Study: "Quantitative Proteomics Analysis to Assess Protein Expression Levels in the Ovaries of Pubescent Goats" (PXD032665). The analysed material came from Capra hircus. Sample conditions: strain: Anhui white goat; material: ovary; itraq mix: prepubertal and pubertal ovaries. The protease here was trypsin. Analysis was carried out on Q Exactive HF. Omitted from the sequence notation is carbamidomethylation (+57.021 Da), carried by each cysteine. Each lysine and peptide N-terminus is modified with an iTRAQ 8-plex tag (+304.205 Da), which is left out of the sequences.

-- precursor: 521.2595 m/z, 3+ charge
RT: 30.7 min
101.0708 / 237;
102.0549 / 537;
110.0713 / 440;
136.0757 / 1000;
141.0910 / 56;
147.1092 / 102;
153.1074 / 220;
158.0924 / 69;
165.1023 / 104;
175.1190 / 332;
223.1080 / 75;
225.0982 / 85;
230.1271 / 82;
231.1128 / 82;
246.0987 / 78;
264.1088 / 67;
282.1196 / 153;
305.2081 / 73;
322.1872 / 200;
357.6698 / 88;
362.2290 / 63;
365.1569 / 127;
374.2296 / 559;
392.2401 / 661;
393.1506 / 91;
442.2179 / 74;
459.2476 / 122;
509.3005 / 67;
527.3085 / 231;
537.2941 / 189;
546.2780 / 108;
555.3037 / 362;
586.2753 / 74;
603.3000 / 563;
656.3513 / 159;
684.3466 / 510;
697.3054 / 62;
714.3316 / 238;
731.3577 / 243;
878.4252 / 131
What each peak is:
mz,ion
175.12,y1
322.19,y2
459.25,y3
230.13,y3^2
546.28,y4
603.30,y5
731.36,y6
878.43,y7
392.24,b1
555.30,b2
684.35,b3
158.09,y1-NH3
442.22,y3-NH3
586.28,y5-NH3
714.33,y6-NH3
357.67,y6-NH3^2
537.29,b2-H2O
527.31,a2
656.35,a3
225.10,internal SH
264.11,internal GSH-H2O
282.12,internal GSH
101.07,immonium Q
102.05,immonium E
110.07,immonium H
136.08,immonium Y
Putative peptide: SYEFQGSHFR - 0.99
Modifications: only the fixed ones
Molecular formula: C64[13C]7H100N19[15N]O20
Monoisotopic mass: 1560.7628 Da
Intensity explained: 80%
Backbone bonds with an ion: 9 of 9
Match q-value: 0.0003
Protein's organism: Capra hircus
Neutral mass: 1560.757 Da
Order taken from the database: none